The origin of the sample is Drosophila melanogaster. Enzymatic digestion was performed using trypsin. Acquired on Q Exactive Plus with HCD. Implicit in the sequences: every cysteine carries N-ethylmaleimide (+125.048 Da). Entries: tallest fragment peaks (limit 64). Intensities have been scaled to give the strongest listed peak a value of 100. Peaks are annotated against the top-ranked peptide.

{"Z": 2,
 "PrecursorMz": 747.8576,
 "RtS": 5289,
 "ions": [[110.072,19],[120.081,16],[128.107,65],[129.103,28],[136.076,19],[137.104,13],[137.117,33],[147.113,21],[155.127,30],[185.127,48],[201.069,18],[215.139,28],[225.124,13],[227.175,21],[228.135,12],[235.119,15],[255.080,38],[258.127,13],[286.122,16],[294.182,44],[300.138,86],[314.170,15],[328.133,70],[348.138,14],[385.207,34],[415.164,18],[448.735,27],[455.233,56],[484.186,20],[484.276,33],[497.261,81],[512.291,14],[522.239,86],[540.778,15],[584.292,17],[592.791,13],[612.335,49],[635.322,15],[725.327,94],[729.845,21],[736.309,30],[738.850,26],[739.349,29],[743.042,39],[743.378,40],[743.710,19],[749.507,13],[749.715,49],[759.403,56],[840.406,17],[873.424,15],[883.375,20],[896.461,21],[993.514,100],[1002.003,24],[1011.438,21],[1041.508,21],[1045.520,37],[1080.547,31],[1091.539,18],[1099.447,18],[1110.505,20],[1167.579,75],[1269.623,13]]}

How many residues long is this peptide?
Length: 12 residues.

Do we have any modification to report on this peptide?
Yes, the peptide bears a heavy SILAC label on R12.

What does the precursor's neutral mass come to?
It comes to 1493.701 Da, via (m/z − 1.00728) × 2.

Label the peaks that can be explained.
185.13 -> y1, 314.17 -> y2, 385.21 -> y3, 484.28 -> y4, 612.34 -> y5, 759.40 -> y6, 896.46 -> y7, 448.74 -> y7(2+), 993.51 -> y8, 497.26 -> y8(2+), 1080.55 -> y9, 540.78 -> y9(2+), 1167.58 -> y10, 584.29 -> y10(2+), 328.13 -> b2, 415.16 -> b3, 736.31 -> b6, 883.38 -> b7, 1011.44 -> b8, 1110.51 -> b9, 484.19 -> b4-H2O, 201.07 -> a1, 300.14 -> a2, 738.85 -> p-H2O(2+), 739.35 -> p-NH3(2+), 228.14 -> QV internal, 235.12 -> PH internal, 110.07 -> Imm-H, 120.08 -> Imm-F

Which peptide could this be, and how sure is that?
CVSSPHFQVAER[Label:13C(6)15N(4)] - 0.99

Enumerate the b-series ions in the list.
b2, b3, b6, b7, b8 and b9.

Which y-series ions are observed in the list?
y1, y2, y3, y4, y5, y6, y7, y8, y9 and y10.